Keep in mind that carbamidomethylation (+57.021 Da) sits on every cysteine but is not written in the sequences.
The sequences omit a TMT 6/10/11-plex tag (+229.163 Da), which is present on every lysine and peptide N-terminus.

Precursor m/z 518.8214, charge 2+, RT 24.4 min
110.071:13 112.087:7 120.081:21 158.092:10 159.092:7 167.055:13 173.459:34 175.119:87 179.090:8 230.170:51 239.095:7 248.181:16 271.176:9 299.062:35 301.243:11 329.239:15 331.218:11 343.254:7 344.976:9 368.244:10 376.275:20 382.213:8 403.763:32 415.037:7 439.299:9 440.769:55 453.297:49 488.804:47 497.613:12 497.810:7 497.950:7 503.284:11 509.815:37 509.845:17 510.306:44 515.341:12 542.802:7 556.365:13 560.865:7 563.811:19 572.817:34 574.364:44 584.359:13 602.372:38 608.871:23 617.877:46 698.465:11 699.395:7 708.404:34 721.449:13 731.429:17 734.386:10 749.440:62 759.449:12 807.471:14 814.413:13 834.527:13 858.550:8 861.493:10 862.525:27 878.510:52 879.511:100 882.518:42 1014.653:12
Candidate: VSVSFIR (good, 90%)
Mods: only the fixed ones | Formula: C45[13C]4H82N11[15N]O12 | Monoisotopic mass: 1035.6280 Da | Precursor mass error: +0.3 ppm | Explained intensity: 36% | Cleavages seen: 5 of 6 | Taxon: Homo sapiens
Explained peaks: imm. R-NH3 = 112.09 | imm. F = 120.08 | y1-NH3 = 158.09 | y1 = 175.12 | tag ion = 230.17 | y2-NH3 = 271.18 | a1 = 301.24 | b1 = 329.24 | p-H2O(2+) = 509.82 | p-NH3(2+) = 510.31 | b3 = 515.34 | b4-H2O = 584.36 | b4 = 602.37 | y6 = 708.40 | a5 = 721.45 | b5-H2O = 731.43 | b5 = 749.44 | a6 = 834.53 | b6 = 862.53

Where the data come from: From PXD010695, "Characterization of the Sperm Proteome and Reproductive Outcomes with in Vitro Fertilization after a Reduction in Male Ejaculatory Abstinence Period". The sample originates from Homo sapiens. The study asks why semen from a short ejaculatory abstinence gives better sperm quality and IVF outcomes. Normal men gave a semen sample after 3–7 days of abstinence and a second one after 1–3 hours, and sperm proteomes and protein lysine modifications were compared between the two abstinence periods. Recorded for this sample: material: sperm from semen; clinical group: normal. Digestion was done with trypsin. Mass spectrometer: Orbitrap Fusion. Fragmentation method: HCD.